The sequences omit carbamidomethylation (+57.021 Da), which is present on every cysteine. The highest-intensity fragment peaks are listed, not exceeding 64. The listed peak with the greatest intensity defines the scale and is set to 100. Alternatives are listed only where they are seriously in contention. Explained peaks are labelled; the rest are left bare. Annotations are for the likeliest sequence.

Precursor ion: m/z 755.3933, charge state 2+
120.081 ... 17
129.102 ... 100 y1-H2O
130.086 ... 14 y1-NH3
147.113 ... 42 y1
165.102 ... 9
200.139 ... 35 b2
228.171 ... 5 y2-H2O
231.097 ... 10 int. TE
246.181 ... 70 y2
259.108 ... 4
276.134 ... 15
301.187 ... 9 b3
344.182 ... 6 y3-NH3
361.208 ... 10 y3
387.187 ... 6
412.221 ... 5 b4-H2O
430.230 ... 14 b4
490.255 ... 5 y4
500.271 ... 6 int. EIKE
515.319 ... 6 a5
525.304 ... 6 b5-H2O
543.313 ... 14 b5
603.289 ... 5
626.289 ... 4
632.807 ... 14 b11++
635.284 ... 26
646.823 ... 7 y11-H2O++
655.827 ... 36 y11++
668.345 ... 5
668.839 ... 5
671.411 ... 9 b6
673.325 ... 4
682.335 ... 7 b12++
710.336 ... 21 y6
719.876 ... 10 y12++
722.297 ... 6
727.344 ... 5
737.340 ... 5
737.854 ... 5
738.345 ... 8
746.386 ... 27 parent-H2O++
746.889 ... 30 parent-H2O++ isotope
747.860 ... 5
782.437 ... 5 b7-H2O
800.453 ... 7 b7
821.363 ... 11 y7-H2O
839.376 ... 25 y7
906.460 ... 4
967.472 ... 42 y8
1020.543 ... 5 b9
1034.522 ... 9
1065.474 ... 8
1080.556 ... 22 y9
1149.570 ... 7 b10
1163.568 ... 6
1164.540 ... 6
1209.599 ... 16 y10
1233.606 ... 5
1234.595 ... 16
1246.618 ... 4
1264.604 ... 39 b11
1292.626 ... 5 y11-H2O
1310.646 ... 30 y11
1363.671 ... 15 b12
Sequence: AKTEIKEGYEDVK (prob. 0.99)
Modifications: none
Calculated monoisotopic mass: 1508.7722 Da
Precursor error: -0.1 ppm
Intensity explained: 79%
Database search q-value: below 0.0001
Neutral mass: 1508.772 Da

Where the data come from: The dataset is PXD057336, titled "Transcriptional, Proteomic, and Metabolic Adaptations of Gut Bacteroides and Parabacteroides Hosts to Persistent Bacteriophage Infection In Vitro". Protease: trypsin. These are HCD spectra acquired on Orbitrap Exploris 480.